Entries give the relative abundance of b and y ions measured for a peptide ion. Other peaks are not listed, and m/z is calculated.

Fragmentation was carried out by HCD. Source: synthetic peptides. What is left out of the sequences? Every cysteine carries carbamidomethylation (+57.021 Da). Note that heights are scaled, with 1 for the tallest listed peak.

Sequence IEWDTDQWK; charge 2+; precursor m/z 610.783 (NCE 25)
147.11: 0.03 (y1)
243.13: 0.62 (b2)
333.19: 0.04 (y2)
396.68: 0.01 (y6^2+)
429.21: 0.03 (b3)
461.25: 0.03 (y3)
489.72: 0.16 (y7^2+)
544.24: 0.02 (b4)
554.24: 0.02 (y8^2+)
576.28: 0.04 (y4)
645.29: 0.01 (b5)
677.33: 0.13 (y5)
760.31: 0.01 (b6)
792.35: 0.23 (y6)
888.37: 0.01 (b7)
978.43: 1.00 (y7)
1074.45: 0.01 (b8)
1107.47: 0.16 (y8)

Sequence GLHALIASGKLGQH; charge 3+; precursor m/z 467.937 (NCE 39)
156.08: 1.00 (y1)
171.11: 0.05 (b2)
284.14: 0.04 (y2)
291.67: 0.02 (y5^2+)
308.17: 0.40 (b3)
320.18: 0.02 (y6^2+)
341.16: 0.27 (y3)
363.70: 0.06 (y7^2+)
379.21: 0.44 (b4)
399.22: 0.07 (y8^2+)
454.24: 0.29 (y4)
455.76: 0.02 (y9^2+)
492.29: 0.35 (b5)
582.34: 0.06 (y5)
605.38: 0.12 (b6)
639.36: 0.12 (y6)
676.41: 0.03 (b7)
726.39: 0.12 (y7)
797.43: 0.17 (y8)
910.51: 0.03 (y9)

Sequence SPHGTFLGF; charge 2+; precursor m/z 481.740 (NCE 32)
166.09: 1.00 (y1)
185.09: 0.01 (b2)
223.11: 0.73 (y2)
314.15: 0.01 (b6^2+)
322.15: 0.07 (b3)
336.19: 0.03 (y3)
379.17: 0.04 (b4)
480.22: 0.08 (b5)
627.29: 0.26 (b6)
740.37: 0.15 (b7)
797.39: 0.14 (b8)

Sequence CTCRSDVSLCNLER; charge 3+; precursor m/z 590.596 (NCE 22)
175.12: 0.13 (y1)
262.09: 0.05 (b2)
304.16: 0.04 (y2)
346.16: 0.26 (y5^2+)
390.64: 0.25 (b6^2+)
402.71: 0.19 (y6^2+)
417.25: 0.09 (y3)
440.18: 0.36 (b7^2+)
446.22: 0.26 (y7^2+)
483.69: 0.39 (b8^2+)
495.76: 0.07 (y8^2+)
540.23: 0.12 (b9^2+)
620.25: 0.07 (b10^2+)
677.27: 0.04 (b11^2+)
691.32: 1.00 (y5)
754.85: 0.30 (y12^2+)
780.28: 0.22 (b6)
804.40: 0.43 (y6)
879.34: 0.24 (b7)
891.44: 0.49 (y7)
966.38: 0.17 (b8)
990.50: 0.05 (y8)
1079.46: 0.10 (b9)

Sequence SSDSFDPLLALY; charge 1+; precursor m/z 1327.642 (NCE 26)
290.10: 0.01 (b3)
295.17: 0.01 (y2)
366.20: 0.01 (y3)
377.13: 0.02 (b4)
479.29: 0.02 (y4)
524.20: 0.02 (b5)
639.23: 0.19 (b6)
689.42: 0.54 (y6)
736.28: 0.02 (b7)
804.45: 0.05 (y7)
849.36: 0.44 (b8)
962.45: 0.86 (b9)
1033.48: 1.00 (b10)
1146.57: 0.56 (b11)

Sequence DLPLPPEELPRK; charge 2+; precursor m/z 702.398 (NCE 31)
147.11: 0.05 (y1)
229.12: 0.14 (b2)
326.17: 0.22 (b3)
400.27: 0.02 (y3)
434.75: 0.07 (y7^2+)
439.26: 0.03 (b4)
483.27: 1.00 (y8^2+)
513.35: 0.02 (y4)
539.82: 0.03 (y9^2+)
588.34: 0.09 (y10^2+)
642.39: 0.03 (y5)
644.88: 0.03 (y11^2+)
771.44: 0.04 (y6)
868.49: 0.12 (y7)
965.54: 0.61 (y8)
1078.63: 0.04 (y9)
1175.68: 0.07 (y10)

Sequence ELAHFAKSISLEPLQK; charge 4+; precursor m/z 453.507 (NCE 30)
147.11: 0.08 (y1)
243.13: 0.04 (b2)
243.16: 0.46 (y4^2+)
275.17: 0.20 (y2)
364.22: 0.02 (y6^2+)
388.26: 0.21 (y3)
407.74: 0.01 (y7^2+)
451.23: 0.03 (b4)
454.27: 0.05 (y12^3+)
464.28: 0.01 (y8^2+)
485.31: 1.00 (y4)
499.28: 0.01 (b9^2+)
542.79: 0.02 (b10^2+)
598.30: 0.04 (b5)
599.33: 0.03 (b11^2+)
614.35: 0.06 (y5)
669.34: 0.05 (b6)
727.43: 0.02 (y6)
797.43: 0.02 (b7)
814.47: 0.02 (y7)
884.46: 0.02 (b8)
997.55: 0.01 (b9)

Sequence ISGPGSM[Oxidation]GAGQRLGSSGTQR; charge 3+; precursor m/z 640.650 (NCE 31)
175.12: 0.04 (y1)
201.12: 0.13 (b2)
258.14: 0.01 (b3)
461.25: 0.02 (y4)
481.26: 0.03 (y9^2+)
545.29: 0.03 (y10^2+)
548.28: 0.01 (y5)
558.27: 0.02 (b12^2+)
573.80: 0.20 (y11^2+)
609.32: 0.11 (y12^2+)
635.31: 0.02 (y6)
637.83: 0.68 (y13^2+)
692.33: 0.06 (y7)
711.35: 0.35 (y14^2+)
754.87: 0.33 (y15^2+)
783.38: 0.56 (y16^2+)
805.42: 0.04 (y8)
809.39: 0.01 (b18^2+)
831.90: 0.36 (y17^2+)
860.41: 0.79 (y18^2+)
903.93: 1.00 (y19^2+)